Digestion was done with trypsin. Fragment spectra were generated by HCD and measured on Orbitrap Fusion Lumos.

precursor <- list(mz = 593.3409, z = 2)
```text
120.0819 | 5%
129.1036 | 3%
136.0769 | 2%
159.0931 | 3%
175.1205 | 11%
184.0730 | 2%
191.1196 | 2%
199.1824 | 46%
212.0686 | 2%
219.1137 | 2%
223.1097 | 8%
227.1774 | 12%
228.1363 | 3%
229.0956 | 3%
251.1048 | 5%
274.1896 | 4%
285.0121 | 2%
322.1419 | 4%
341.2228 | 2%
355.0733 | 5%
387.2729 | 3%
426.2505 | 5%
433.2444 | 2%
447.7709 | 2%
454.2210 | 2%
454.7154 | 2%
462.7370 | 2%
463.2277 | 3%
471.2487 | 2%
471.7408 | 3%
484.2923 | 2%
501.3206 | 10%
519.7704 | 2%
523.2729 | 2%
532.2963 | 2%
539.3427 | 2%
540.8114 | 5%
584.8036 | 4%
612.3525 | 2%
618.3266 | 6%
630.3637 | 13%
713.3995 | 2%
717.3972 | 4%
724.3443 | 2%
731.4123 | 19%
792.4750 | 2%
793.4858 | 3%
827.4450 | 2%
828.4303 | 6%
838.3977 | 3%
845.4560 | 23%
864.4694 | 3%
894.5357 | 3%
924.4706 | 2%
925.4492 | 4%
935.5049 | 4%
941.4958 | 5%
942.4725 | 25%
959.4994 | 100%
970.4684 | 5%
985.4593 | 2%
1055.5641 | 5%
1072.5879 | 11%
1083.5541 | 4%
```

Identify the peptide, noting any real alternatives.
{"IINNTENLVR": "99%"}

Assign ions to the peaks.
m/z 175.12: y1
m/z 199.18: a2
m/z 227.18: b2
m/z 228.14: IN internal
m/z 229.10: NN internal
m/z 274.19: y2
m/z 341.22: b3
m/z 387.27: y3
m/z 471.25: y8-H2O++
m/z 471.74: y8-NH3++
m/z 484.29: y4-NH3
m/z 501.32: y4
m/z 612.35: y5-H2O
m/z 630.36: y5
m/z 713.40: y6-H2O
m/z 731.41: y6
m/z 827.45: y7-H2O
m/z 828.43: y7-NH3
m/z 845.46: y7
m/z 941.50: y8-H2O
m/z 942.47: y8-NH3
m/z 959.50: y8
m/z 1055.56: y9-NH3
m/z 1072.59: y9